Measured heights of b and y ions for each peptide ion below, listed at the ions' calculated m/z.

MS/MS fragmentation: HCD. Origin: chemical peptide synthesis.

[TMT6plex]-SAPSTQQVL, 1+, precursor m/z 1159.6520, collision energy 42
132.102	2	y1+
317.202	100	b1+
388.239	69	b2+
485.292	6	b3+
572.324	19	b4+
673.372	10	b5+
801.430	10	b6+
929.489	5	b7+

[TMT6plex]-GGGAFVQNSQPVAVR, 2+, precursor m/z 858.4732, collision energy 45
175.119	53	y1+
274.187	6	y2+
287.192	13	b1+
344.213	12	b2+
345.224	10	y3+
401.235	31	b3+
472.272	76	b4+
541.346	18	y5+
619.340	100	b5+
669.404	3	y6+
718.409	36	b6+
756.436	5	y7+
846.467	17	b7+
870.479	3	y8+
960.510	7	b8+
998.538	3	y9+
1047.542	3	b9+
1097.606	2	y10+
1175.601	2	b10+

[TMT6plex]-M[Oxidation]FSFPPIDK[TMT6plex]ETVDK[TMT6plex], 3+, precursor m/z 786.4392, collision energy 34
376.276	56	y1+
377.206	12	b1+
491.303	6	y2+
589.363	100	y6++
590.371	12	y3+
611.306	6	b3+
646.877	12	y7++
691.419	12	y4+
751.945	12	y9++
758.374	19	b4+
800.472	81	y10++
820.461	12	y5+
874.006	19	y11++
917.522	12	y12++
991.056	12	y13++

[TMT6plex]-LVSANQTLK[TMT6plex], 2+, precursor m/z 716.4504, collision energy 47
343.254	100	b1+
376.276	40	y1+
442.323	36	b2+
489.360	15	y2+
529.355	28	b3+
590.407	8	y3+
600.392	11	b4+
714.435	11	b5+
718.466	3	y4+
832.509	2	y5+
842.493	4	b6+
943.541	1	b7+
990.578	1	y7+

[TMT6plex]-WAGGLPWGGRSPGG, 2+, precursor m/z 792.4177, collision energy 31
133.061	7	y2+
230.114	44	y3+
317.146	16	y4+
416.250	71	b1+
487.287	38	b2+
530.268	5	y6+
544.308	12	b3+
587.290	12	y7+
601.330	37	b4+
634.349	50	b10++
677.865	36	b11++
714.414	100	b5+
870.422	69	y9+
997.546	11	b7+
1040.527	5	y11+
1054.567	6	b8+
1097.549	31	y12+
1168.586	49	y13+

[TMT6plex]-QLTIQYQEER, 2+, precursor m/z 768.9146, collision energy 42
175.119	87	y1+
304.162	53	y2+
358.229	100	b1+
433.204	7	y3+
471.313	54	b2+
561.263	8	y4+
572.361	92	b3+
685.445	34	b4+
724.326	13	y5+
813.503	36	b5+
852.385	11	y6+
965.469	10	y7+
976.567	7	b6+
1066.516	13	y8+
1104.625	2	b7+
1179.600	14	y9+

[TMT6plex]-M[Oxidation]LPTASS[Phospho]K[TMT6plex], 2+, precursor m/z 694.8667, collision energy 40
376.276	100	y1+
377.206	90	b1+
490.290	32	b2+
688.390	9	b4+
759.427	6	b5+

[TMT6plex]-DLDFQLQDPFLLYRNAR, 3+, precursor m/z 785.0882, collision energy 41
175.119	24	y1+
246.156	3	y2+
345.197	29	b1+
360.199	8	y3+
453.269	4	y7++
458.281	10	b2+
516.300	2	y4+
526.804	3	y8++
573.308	89	b3+
575.330	100	y9++
679.363	2	y5+
720.377	27	b4+
792.448	2	y6+
848.435	32	b5+
890.978	3	y14++
905.532	3	y7+
961.519	7	b6+
1149.653	5	y9+
1204.605	6	b8+

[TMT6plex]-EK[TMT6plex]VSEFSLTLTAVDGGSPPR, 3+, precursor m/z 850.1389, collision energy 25
175.119	2	y1+
272.172	2	y2+
369.224	40	y3+
408.273	5	b3++
451.789	2	b4++
456.257	5	y4+
513.278	2	y5+
516.310	15	b5++
570.299	40	y6+
589.845	12	b6++
633.361	22	b7++
685.326	30	y7+
689.903	45	b8++
740.427	60	b9++
784.395	35	y8+
796.969	100	b10++
847.492	50	b11++
855.432	32	y9+
883.011	27	b12++
932.545	25	b13++
956.480	55	y10+
990.059	43	b14++
1018.569	5	b15++
1031.614	2	b5+
1047.080	8	b16++
1069.564	22	y11+
1090.596	45	b17++
1170.611	25	y12+
1187.649	5	b19++
1283.695	5	y13+
1370.727	5	y14+
1378.798	2	b8+

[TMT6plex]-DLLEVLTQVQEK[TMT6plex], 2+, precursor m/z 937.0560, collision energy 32
345.197	58	b1+
376.276	63	y1+
458.281	58	b2+
505.318	36	y2+
571.365	61	b3+
633.377	59	y3+
700.408	100	b4+
732.445	40	y4+
799.476	81	b5+
860.504	30	y5+
912.560	53	b6+
961.552	54	y6+
1013.608	20	b7+
1074.636	46	y7+
1141.667	14	b8+
1173.704	26	y8+
1240.735	16	b9+
1302.747	22	y9+
1368.794	6	b10+
1415.831	13	y10+
1497.836	7	b11+
1528.915	8	y11+

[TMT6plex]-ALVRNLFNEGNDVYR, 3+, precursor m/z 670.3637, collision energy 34
175.119	45	y1+
301.207	8	b1+
335.234	13	b4++
338.182	8	y2+
392.256	9	b5++
414.291	12	b2+
437.251	60	y3+
448.798	6	b6++
513.360	11	b3+
522.332	8	b7++
552.278	3	y4+
579.353	11	b8++
643.875	16	b9++
666.321	3	y5+
672.385	8	b10++
723.342	20	y6+
729.407	8	b11++
786.920	100	b12++
798.400	2	y13++
836.454	15	b13++
852.385	7	y7+
854.942	3	y14++
917.986	7	b14++
966.428	11	y8+
1113.496	6	y9+
1226.580	1	y10+
1340.623	2	y11+

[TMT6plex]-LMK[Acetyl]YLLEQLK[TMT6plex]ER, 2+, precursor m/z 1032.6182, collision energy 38
175.119	48	y1+
304.162	10	y2+
343.254	98	b1+
474.295	61	b2+
644.400	100	b3+
661.419	16	y3+
774.503	9	y4+
807.464	57	b4+
902.562	38	y5+
920.548	43	b5+
945.562	20	b11++
1031.605	30	y6+
1033.632	41	b6+
1144.689	32	y7+
1162.674	26	b7+
1257.773	34	y8+
1290.733	10	b8+
1420.836	51	y9+
1590.942	19	y10+
1721.982	27	y11+

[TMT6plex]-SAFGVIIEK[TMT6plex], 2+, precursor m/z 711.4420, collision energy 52
317.202	100	b1+
376.276	26	y1+
388.239	72	b2+
505.318	12	y2+
535.308	41	b3+
592.329	91	b4+
618.402	6	y3+
691.398	20	b5+
731.486	2	y4+
804.482	4	b6+

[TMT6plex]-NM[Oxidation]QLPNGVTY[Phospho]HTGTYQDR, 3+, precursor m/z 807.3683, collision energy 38
175.119	90	y1+
290.146	12	y2+
344.213	23	b1+
418.204	13	y3+
489.225	23	y8++
491.249	19	b2+
581.268	14	y4+
610.740	11	y9++
619.307	74	b3+
661.264	15	y10++
682.315	13	y5+
710.798	5	y11++
732.391	100	b4+
739.337	86	y6+
840.385	92	y7+
841.384	36	b12++
844.857	9	y14++
943.487	9	b6+
977.444	44	y8+
1000.508	19	b7+
1099.577	9	b8+
1220.473	13	y9+
1321.521	21	y10+
1477.611	6	y12+
1688.706	5	y14+